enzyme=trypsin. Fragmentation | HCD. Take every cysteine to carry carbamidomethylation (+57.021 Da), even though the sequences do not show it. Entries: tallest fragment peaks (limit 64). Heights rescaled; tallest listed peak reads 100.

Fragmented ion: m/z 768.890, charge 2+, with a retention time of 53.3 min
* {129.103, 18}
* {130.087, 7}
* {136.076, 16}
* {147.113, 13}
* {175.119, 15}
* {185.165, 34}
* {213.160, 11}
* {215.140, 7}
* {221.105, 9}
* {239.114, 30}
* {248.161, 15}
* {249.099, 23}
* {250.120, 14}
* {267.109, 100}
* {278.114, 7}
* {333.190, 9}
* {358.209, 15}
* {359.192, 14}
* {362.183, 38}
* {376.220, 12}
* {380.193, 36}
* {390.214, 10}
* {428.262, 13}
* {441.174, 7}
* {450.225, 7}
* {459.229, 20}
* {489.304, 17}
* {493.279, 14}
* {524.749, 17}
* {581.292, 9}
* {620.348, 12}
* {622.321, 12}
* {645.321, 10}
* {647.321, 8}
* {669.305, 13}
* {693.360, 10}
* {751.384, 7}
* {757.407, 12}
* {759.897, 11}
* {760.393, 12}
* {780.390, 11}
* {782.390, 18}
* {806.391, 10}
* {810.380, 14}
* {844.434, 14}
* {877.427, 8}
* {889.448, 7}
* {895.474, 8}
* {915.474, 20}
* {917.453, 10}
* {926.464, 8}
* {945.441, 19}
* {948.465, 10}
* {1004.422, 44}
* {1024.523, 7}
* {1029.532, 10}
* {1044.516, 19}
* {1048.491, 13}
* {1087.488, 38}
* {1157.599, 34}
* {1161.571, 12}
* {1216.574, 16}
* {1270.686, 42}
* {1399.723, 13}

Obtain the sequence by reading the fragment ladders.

Precursor m/z = 768.890, charge = 2+, neutral mass = 1535.765 Da.

y ladder as read from the C-terminus, with water plus a proton (19.018) as the base:
y1 147.113: +128.095 = K
y2 248.161: +101.048 = T
y3 376.220: +128.059 = Q
y4 489.304: +113.084 = L/I
y5 620.348: +131.044 = M
y6 757.407: +137.059 = H
y7 844.434: +87.027 = S
y8 915.474: +71.040 = A
y9 1044.516: +129.042 = E
y10 1157.599: +113.083 = L/I
y11 1270.686: +113.087 = L/I
y12 1399.723: +129.037 = E
Spacing between the final y ion and MH+: 137.05 = H

The b series goes from the N-terminus, and its starting value is a proton (1.007):
b2 267.109: +266.102 = possibly E + H
b3 380.193: +113.084 = L/I
b4 493.279: +113.086 = L/I
b5 622.321: +129.042 = E
b6 693.360: +71.039 = A
b7 780.390: +87.030 = S
b8 917.453: +137.063 = H
b9 1048.491: +131.038 = M
b10 1161.571: +113.080 = L/I
Gap from the last b ion to MH+ - H2O: 357.19 = a stretch that the mass alone does not identify

Matched to HEILEASHMIQTK, 1535.777 Da calc. The ladders do not distinguish L from I.

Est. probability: 0.90
Assignments: b2 267.109, y11 1270.686, b3-H2O 362.183, b3 380.193, y10 1157.599, a2 239.114, b2-H2O 249.099, b8++ 459.229, y8 915.474, y9 1044.516, y1-H2O 129.103, b9++ 524.749, y4 489.304, y3-H2O 358.209, y2 248.161, b4 493.279, y7 844.434, y3-NH3 359.192, y1 147.113, b9 1048.491, y12 1399.723, b5 622.321, y3 376.220, precursor-H2O++ iso1 760.393, b10 1161.571, y5 620.348, y6 757.407, precursor-H2O++ 759.897, b7 780.390, b11++ 645.321, b8 917.453, b6 693.360, b10++ 581.292, y1-NH3 130.087, b8-H2O++ 450.225